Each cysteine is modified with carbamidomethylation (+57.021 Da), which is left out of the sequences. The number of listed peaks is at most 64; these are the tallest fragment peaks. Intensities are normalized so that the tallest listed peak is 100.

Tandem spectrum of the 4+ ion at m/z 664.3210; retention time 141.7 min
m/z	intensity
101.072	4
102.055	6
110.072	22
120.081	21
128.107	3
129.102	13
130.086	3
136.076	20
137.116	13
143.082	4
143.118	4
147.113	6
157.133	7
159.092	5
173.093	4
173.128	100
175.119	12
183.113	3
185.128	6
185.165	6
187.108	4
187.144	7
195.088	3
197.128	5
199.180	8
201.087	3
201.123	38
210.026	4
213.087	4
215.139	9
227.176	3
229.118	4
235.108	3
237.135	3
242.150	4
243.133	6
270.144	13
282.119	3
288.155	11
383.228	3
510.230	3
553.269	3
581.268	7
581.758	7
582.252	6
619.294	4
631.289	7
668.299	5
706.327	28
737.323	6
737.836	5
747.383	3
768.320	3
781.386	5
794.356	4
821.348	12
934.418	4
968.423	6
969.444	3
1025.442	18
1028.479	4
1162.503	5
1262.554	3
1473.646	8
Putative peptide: SLSLSLADSGHLPDVHGFN(+0.98)SYGSHR (confidence 0.99)
Mods: deamidation on N19
Order not shown by the fragments: S1-L2, L4-D8, S9-L12, P13-D14, Y21-H24
Assigned peaks: immonium H at 110.072, immonium F at 120.081, immonium Y at 136.076, int. LA-CO at 157.133, a2 at 173.128, y1 at 175.119, b2-H2O at 183.113, int. LA at 185.128, int. GH at 195.088, b2 at 201.123, int. PD at 213.087, int. VH at 237.135, b3-H2O at 270.144, int. SGH at 282.119, b3 at 288.155, b4-H2O at 383.228, y10++ at 581.758, y5 at 619.294, y11++ at 631.289, y6 at 706.327, y13++ at 737.323, y7 at 821.348, y17++ at 934.418, y8 at 968.423, y9 at 1025.442, y10 at 1162.503, y13 at 1473.646

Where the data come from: Source organism: Homo sapiens. Digest: trypsin. Frag. method: HCD.